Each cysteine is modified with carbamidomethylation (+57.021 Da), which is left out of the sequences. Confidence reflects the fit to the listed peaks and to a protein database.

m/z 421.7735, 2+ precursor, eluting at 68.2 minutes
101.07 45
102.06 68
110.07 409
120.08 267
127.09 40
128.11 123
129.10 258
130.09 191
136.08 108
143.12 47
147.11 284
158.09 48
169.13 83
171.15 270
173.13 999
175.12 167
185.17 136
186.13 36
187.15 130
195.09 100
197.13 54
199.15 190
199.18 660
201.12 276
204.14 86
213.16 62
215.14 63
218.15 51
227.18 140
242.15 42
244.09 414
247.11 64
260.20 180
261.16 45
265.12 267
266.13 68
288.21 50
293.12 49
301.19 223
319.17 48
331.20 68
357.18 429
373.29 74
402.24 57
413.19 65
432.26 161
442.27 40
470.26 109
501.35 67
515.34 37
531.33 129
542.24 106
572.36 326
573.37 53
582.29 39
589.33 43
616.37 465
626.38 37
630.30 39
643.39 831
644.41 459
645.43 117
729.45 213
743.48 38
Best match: LIDQIIK
Estimated confidence: 0.99
Modifications: none; Elemental formula: C39H71N9O11; Cleavages seen: 6 of 6; Protein's organism: Bombyx mori; Order not shown by the fragments: none
Interpreted peaks:
  147.11 y1
  260.20 y2
  373.29 y3
  501.35 y4
  616.37 y5
  729.45 y6
  227.18 b2
  470.26 b4
  129.10 y1-H2O
  130.09 y1-NH3
  199.18 a2
  442.27 a4
  357.18 internal IDQ
  101.07 imm(Q)

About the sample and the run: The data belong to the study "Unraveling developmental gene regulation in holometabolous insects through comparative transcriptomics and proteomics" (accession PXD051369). Sample from Bombyx mori. Sample details: material: whole animal; time: egg, freshly laid (white); stage: egg. Digestion protease: trypsin. The fragmentation method was HCD, and the measurements were made on Orbitrap Exploris 480.